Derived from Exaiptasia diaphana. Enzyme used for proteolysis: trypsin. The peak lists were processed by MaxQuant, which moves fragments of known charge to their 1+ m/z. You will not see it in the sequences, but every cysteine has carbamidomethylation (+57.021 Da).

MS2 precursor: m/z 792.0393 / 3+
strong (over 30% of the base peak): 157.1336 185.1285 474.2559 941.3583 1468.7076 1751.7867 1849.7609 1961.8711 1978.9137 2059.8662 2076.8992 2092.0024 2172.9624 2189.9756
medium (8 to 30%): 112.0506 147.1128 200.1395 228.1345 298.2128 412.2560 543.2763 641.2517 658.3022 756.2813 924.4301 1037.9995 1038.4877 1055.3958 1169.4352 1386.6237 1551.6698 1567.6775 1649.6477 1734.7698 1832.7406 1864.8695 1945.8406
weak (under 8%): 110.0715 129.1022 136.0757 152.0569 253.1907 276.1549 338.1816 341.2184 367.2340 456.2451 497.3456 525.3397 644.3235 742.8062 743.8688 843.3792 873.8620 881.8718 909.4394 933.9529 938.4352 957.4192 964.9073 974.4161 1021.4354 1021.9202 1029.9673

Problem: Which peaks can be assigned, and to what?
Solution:
110.0715	Imm-H
129.1022	y1-H2O
147.1128	y1
157.1336	a2
185.1285	b2
200.1395	internal LN-CO
228.1345	internal LN
276.1549	y2
298.2128	b3
338.1816	internal SLH
341.2184	internal LLN
412.2560	b4
456.2451	y4-H2O
474.2559	y4
497.3456	a5
525.3397	b5
543.2763	y5-H3PO4
641.2517	y5
658.3022	y6-H3PO4
756.2813	y6
843.3792	y8-H3PO4
881.8718	y15++
941.3583	y8
957.4192	y9-H3PO4
1055.3958	y9
1169.4352	y10
1551.6698	y14-H3PO4
1649.6477	y14
1751.7867	y16-H3PO4
1832.7406	y16-NH3
1849.7609	y16
1864.8695	y17-H3PO4
1945.8406	y17-NH3
1978.9137	y18-H3PO4
2059.8662	y18-NH3
2076.8992	y18
2092.0024	y19-H3PO4
2172.9624	y19-NH3
2189.9756	y19

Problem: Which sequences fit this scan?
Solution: ALLNLSLHQNTNNGQDS[Phospho]PTEK [almost certain]

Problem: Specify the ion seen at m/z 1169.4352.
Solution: The ion y10 gives the peak at m/z 1169.4352; it corresponds to the last 10 residues (NNGQDSPTEK), charge 1+.

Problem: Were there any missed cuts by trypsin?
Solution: It has none.

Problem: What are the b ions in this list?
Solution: b2, b3, b4 and b5.

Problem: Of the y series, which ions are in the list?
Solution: y1, y2, y4, y5, y6, y8, y9, y10, y14, y15, y16, y18 and y19.